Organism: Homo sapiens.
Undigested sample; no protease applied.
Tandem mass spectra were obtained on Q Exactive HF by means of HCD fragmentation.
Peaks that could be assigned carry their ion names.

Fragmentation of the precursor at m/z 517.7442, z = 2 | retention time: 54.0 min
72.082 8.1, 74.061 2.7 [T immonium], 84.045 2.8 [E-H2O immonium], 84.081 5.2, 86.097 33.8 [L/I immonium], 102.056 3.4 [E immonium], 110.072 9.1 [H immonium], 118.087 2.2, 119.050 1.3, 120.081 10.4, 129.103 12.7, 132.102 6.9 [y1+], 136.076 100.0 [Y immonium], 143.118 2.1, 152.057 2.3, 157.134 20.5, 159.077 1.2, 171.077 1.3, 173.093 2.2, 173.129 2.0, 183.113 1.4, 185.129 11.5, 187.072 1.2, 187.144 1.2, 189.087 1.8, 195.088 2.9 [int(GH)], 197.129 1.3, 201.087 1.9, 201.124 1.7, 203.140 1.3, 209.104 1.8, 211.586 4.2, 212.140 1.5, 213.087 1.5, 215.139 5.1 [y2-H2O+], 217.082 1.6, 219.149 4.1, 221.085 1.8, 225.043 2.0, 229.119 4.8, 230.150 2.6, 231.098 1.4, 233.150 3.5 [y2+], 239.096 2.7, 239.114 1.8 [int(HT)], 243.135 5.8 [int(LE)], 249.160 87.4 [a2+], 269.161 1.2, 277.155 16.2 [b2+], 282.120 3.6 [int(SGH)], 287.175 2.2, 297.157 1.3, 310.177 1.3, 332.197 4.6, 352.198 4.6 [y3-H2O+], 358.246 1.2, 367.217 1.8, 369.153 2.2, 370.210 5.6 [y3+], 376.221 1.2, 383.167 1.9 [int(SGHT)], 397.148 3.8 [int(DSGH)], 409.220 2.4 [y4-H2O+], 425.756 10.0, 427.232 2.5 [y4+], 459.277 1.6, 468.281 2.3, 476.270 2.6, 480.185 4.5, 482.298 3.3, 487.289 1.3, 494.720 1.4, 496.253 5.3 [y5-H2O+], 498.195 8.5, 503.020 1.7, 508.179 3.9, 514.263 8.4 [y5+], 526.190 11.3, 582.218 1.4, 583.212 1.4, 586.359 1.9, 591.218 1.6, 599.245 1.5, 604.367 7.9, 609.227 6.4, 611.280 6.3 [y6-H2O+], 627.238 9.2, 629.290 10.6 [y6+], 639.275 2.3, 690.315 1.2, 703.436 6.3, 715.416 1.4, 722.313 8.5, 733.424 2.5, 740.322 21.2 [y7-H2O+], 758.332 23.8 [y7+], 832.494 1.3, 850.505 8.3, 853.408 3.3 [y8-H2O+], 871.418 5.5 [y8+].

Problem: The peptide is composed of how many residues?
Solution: 9 amino acid residues.

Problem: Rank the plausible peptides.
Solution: YLEDSGHTL (99%)

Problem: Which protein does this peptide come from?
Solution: Peroxiredoxin-4 (PRDX4, Q13162), residues 191 to 199.

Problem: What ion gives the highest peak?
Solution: The annotation at m/z 136.076 is Y immonium, which stands for the immonium ion of tyrosine.

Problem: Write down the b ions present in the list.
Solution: b2.

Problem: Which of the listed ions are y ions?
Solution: y1, y2, y3, y4, y5, y6, y7 and y8.